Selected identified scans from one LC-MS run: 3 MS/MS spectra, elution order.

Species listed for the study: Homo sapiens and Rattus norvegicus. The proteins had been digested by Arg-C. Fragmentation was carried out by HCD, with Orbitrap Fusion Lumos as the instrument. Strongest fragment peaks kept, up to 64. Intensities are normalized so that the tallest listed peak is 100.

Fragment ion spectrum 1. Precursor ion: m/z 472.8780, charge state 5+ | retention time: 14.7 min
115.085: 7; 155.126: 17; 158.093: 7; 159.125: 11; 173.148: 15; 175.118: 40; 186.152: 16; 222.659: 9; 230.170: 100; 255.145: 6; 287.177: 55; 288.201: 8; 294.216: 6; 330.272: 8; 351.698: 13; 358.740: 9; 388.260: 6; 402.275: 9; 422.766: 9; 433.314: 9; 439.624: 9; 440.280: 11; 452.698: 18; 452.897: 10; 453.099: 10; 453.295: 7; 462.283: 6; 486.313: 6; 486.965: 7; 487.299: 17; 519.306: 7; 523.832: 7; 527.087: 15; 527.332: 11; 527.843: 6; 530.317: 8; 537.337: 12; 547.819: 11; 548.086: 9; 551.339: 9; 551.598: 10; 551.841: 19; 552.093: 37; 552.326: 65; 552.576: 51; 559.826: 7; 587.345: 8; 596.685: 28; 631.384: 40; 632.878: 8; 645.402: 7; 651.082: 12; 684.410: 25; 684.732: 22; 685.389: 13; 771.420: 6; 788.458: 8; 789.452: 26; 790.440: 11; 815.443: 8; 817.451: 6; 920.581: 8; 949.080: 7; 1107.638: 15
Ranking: {"[TMT6plex]-K[TMT6plex]EQEQK[TMT6plex]AEEERIR": 0.95}
Formula: C92[13C]12H177N26[15N]3O32 | Backbone bonds with an ion: 10 of 12
Interpreted peaks: 158.093 = y1-NH3, 175.118 = y1, 222.659 = y3 2+, 230.170 = whole tag, 287.177 = y4 2+, 288.201 = y2, 294.216 = b1 2+, 351.698 = y5 2+, 358.740 = b2 2+, 422.766 = b3 2+, 486.965 = b6 3+, 487.299 = b4 2+, 596.685 = b9 3+, 685.389 = y9-H2O 2+

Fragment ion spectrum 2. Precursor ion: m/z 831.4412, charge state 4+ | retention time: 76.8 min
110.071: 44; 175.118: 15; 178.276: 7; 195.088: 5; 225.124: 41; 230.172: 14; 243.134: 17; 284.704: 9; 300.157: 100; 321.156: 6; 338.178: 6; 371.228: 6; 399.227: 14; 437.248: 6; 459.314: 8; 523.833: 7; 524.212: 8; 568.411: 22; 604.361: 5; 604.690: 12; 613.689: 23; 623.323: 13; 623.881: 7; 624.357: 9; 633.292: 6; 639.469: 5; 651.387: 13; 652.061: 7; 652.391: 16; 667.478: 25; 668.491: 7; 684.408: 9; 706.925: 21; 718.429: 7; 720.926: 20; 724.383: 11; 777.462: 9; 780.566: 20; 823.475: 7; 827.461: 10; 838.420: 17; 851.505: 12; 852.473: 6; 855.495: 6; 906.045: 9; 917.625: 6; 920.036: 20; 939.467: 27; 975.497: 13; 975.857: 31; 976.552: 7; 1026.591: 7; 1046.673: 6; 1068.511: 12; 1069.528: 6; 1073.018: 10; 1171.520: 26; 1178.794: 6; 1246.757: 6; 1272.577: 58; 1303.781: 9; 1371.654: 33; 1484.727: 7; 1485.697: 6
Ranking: {"[+42.0106]-SIGVPIK[+229.1629]VLHEAEGHIVTCETNTGEVYR": 0.90}
Interpreted peaks: 110.071 = immonium H, 175.118 = y1, 225.124 = b2-H2O, 230.172 = whole tag, 243.134 = b2, 300.157 = b3, 321.156 = y2-NH3, 338.178 = y2, 399.227 = b4, 437.248 = y3, 568.411 = internal-PIK[+229.1629], 613.689 = b15 3+, 623.323 = y5, 651.387 = b16 3+, 667.478 = internal-VPIK[+229.1629], 684.408 = b17 3+, 724.383 = y6, 780.566 = internal-PIK[+229.1629]VL, 838.420 = y7, 851.505 = b14 2+, 917.625 = internal-PIK[+229.1629]VLH, 920.036 = b15 2+, 939.467 = y8, 975.497 = y24 3+, 976.552 = b16 2+, 1068.511 = y9, 1073.018 = y19 2+, 1171.520 = y10, 1178.794 = b9, 1272.577 = y11, 1371.654 = y12, 1484.727 = y13

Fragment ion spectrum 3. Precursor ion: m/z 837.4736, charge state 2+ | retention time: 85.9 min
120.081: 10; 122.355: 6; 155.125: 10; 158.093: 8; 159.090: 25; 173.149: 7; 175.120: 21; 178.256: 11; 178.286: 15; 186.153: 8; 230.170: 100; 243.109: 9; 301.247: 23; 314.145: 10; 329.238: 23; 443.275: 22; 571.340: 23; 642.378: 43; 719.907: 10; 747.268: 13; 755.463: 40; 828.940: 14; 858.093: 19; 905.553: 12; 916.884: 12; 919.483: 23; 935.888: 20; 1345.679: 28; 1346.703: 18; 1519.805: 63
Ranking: {"[+229.1629]-VNQAIWLLCTGAR": 0.90}
Interpreted peaks: 158.093 = y1-NH3, 159.090 = immonium W, 175.120 = y1, 230.170 = whole tag, 243.109 = internal-NQ, 301.247 = a1, 314.145 = internal-NQA, 329.238 = b1, 443.275 = b2, 571.340 = b3, 642.378 = b4, 755.463 = b5, 919.483 = y8